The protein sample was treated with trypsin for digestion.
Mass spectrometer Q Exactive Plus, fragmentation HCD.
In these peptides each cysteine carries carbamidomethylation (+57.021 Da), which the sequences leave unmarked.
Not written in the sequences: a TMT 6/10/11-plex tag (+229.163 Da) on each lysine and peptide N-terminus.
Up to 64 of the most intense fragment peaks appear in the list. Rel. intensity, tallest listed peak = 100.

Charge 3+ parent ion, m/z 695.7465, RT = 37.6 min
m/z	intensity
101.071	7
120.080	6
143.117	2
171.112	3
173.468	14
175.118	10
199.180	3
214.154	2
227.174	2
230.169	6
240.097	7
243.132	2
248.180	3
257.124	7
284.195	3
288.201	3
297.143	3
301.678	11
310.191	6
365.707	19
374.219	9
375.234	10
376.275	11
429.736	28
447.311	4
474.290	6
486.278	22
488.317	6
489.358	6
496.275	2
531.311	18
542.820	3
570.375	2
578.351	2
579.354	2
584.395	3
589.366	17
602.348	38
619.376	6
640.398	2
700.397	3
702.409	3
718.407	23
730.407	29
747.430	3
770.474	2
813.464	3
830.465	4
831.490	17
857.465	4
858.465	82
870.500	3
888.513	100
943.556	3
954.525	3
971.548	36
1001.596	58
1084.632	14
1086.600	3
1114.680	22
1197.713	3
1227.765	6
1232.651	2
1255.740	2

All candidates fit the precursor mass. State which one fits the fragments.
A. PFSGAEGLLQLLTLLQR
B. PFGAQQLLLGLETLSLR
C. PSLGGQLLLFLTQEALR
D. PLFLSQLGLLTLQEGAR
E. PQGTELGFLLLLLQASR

B = PFGAQQLLLGLETLSLR. Count of matched b and y ions: 2 for A, 19 for B, 5 for C, 1 for D and 1 for E.

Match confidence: secure
Peak labels:
175.118 y(1)
288.201 y(2)
375.234 y(3)
488.317 y(4)
589.366 y(5)
718.407 y(6)
831.490 y(7)
888.513 y(8)
1001.596 y(9)
1114.680 y(10)
1227.765 y(11)
474.290 b(2)
531.311 b(3)
602.348 b(4)
730.407 b(5)
858.465 b(6)
971.548 b(7)
1084.632 b(8)
1197.713 b(9)
700.397 y(6)-H2O
870.500 y(8)-H2O
954.525 b(7)-NH3
702.409 a(5)
830.465 a(6)
943.556 a(7)
143.117 internal-LG-CO
171.112 internal-LG
199.180 internal-LL-CO
227.174 internal-LL
243.132 internal-LE
257.124 internal-QQ
284.195 internal-LLG
101.071 Imm-Q
120.080 Imm-F
230.169 cleaved tag